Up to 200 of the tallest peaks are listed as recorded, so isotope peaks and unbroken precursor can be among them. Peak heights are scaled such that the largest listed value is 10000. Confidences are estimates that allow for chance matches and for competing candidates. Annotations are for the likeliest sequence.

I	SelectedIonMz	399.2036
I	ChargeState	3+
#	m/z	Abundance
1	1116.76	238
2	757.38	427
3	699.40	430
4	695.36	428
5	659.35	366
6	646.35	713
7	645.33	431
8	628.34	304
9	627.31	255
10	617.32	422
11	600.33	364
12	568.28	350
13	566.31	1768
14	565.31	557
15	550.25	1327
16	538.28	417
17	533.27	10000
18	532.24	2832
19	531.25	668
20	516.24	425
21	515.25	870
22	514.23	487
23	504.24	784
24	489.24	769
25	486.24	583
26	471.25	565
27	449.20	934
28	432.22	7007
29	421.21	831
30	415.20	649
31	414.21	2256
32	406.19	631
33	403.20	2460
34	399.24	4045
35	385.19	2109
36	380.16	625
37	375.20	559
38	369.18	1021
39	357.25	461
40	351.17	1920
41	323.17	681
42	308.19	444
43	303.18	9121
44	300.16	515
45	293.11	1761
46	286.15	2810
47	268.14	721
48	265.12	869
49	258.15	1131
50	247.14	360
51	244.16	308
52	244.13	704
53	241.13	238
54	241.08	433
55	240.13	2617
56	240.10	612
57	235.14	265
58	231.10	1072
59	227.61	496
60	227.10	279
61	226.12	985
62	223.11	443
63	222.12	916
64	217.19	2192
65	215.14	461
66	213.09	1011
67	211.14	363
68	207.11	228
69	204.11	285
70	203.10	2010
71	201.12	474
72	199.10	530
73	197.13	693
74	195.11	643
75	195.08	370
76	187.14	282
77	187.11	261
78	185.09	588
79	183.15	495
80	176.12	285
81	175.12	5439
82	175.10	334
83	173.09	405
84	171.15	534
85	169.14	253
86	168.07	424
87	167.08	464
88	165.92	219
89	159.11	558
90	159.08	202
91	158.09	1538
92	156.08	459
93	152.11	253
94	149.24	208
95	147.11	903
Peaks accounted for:
* 175.12 = y1 +R
* 303.18 = y2 +Q
* 432.22 = y3 +E
* 533.27 = y4 +T
* 646.35 = y5 +I
* 258.15 = b2 +EK
* 421.21 = b3 +Y
* 550.25 = b4 +E
* 158.09 = y1-NH3
* 286.15 = y2-NH3
* 414.21 = y3-H2O
* 515.25 = y4-H2O
* 516.24 = y4-NH3
* 628.34 = y5-H2O
* 757.38 = y6-H2O
* 240.13 = b2-H2O
* 403.20 = b3-H2O
* 532.24 = b4-H2O
* 645.33 = b5-H2O
* 187.14 = IT-CO internal
* 197.13 = IT-H2O internal
* 203.10 = TE-CO internal
* 213.09 = TE-H2O internal
* 215.14 = IT internal
* 231.10 = TE internal
* 265.12 = YE-CO internal
* 293.11 = YE internal
* 176.12 = y1 13C
* 204.11 = TE-CO internal 13C
First choice: EKYEITEQR (almost certain)
Explained intensity: 59%; Bonds covered: 7 of 8; Protein: Large ribosomal subunit protein eL6 (RPL6, Q02878); Taxon: Homo sapiens; Stretches of unproven order: E1-K2

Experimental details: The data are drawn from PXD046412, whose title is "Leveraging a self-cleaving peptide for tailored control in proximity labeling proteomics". Organism of origin: Homo sapiens. The sample: material: cells; extract: streptavidin pull-down of biotinylated proteins. Digest: trypsin. Spectrometer: Q Exactive HF. Fragment m/z values are singly charged equivalents where a charge could be assigned, and as recorded otherwise.